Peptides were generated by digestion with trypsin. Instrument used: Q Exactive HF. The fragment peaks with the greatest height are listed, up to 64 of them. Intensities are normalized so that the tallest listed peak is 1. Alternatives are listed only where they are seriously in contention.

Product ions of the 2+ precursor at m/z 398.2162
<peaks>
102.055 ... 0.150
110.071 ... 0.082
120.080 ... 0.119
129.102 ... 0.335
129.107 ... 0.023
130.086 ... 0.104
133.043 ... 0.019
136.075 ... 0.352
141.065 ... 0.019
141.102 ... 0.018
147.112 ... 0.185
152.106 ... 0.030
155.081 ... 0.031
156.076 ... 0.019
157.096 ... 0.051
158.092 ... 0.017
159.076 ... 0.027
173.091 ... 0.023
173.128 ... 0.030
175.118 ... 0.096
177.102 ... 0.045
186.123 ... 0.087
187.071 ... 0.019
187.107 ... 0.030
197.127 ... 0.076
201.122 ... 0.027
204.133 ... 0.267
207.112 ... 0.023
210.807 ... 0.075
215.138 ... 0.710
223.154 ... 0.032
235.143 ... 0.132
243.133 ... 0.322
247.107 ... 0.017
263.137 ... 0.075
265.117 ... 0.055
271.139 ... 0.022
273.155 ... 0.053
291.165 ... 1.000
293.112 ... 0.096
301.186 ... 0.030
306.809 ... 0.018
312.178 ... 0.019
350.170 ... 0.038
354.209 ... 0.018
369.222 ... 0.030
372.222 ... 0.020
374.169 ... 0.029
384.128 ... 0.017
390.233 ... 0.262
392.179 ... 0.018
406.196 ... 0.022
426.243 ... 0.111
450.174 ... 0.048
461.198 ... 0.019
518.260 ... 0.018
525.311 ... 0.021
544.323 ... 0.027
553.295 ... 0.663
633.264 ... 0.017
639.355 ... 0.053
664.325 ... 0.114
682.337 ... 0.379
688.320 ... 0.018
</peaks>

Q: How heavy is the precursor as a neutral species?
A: Taking the proton mass 1.00728 off the m/z and then multiplying by 2 gives 794.418 Da.

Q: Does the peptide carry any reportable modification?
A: No, there is none to report.

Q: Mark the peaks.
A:
147.112  y1 +K
204.133  y2 +G
291.165  y3 +S
390.233  y4 +V
553.295  y5 +Y
682.337  y6 +E
243.133  b2 +LE
406.196  b3 +Y
129.102  y1-18
130.086  y1-17
186.123  y2-18
187.107  y2-17
273.155  y3-18
372.222  y4-18
664.325  y6-18
215.138  a2
235.143  internal YV-28
263.137  internal YV
265.117  internal EY-28
293.112  internal EY
350.170  internal YVS
374.169  internal EYV-18
392.179  internal EYV
102.055  immonium E
136.075  immonium Y

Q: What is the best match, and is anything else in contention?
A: LEYVSGK (confidence 0.99)

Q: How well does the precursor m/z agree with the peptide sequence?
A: Error in ppm: +0.5 (calculated m/z 398.2160).

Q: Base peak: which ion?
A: You are looking at y3 at m/z 291.165, which corresponds to the last 3 residues (SGK), charge 1+.

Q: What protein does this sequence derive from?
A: Uncharacterized protein LOC116303204 (LOC116303204, A0A6P8INV8, Actinia tenebrosa), residues 86 to 92 (shared; other genes: 1).